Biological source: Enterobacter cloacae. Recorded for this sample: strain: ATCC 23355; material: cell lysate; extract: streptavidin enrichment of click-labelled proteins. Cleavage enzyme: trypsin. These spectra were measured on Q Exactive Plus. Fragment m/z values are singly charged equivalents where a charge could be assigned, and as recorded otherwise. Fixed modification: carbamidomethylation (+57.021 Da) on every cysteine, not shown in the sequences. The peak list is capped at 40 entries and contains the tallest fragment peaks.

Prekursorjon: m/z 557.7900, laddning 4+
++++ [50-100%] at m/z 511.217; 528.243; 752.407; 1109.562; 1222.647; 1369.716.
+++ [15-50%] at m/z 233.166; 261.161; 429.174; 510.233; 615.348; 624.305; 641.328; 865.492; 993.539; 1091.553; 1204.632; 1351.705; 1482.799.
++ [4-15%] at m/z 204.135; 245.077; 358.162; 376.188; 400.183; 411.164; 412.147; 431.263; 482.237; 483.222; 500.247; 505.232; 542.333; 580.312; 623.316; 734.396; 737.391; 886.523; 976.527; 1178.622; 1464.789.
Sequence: not identified
Precursor neutral mass: 2227.131 Da